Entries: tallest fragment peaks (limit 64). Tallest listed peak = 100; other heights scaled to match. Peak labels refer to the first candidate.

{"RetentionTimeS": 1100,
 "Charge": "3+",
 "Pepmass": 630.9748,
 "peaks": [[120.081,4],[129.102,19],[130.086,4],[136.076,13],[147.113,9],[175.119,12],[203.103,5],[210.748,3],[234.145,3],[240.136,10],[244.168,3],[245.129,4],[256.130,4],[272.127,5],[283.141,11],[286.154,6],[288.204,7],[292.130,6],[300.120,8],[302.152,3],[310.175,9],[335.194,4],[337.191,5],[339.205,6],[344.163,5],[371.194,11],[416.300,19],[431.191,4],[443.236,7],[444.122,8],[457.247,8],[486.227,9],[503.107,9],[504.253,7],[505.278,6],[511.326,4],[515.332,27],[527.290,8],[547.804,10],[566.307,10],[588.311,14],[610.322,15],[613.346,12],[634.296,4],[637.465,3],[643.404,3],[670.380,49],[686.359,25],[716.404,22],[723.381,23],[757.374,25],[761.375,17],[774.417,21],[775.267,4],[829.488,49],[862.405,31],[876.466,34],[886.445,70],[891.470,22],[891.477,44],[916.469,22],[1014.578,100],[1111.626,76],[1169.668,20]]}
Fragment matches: y1+ +K (147.113), y2+ +Y (310.175), y3+ +F (457.247), y6+ +YQK (876.466), b5+ (527.290), b7+ +TE (757.374), y1-H2O+ (129.102), y1-NH3+ (130.086), b6-H2O+ (610.322), imm. F (120.081), imm. Y (136.076)
Putative peptide: KPSDVTEEEYQKFYK, very likely
Chemical formula: C86H127N19O29
Precursor error: -1.1 ppm
Matched intensity: 15%
Backbone bonds with an ion: 6 of 14
Protein's organism: Chlamydomonas reinhardtii
Measured neutral mass: 1889.903 Da
Likely co-fragmented peptide: FPGQLNADLRK, charge 2, m/z 629.85; its peaks: b2+ (245.129), b3+ (302.152), y3+ (416.300), y6+ (716.404), y7+ (829.488), y9+ (1014.578), y10+ (1111.626)

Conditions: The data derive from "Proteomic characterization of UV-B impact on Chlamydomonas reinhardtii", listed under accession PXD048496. The sample derives from Chlamydomonas reinhardtii. Recorded for this sample: material: cells, membrane-enriched pellet; treatment: control (UV-B blocked); time: 16 h; medium: High Salt Medium. The protease used was trypsin. The instrument was Q Exactive HF.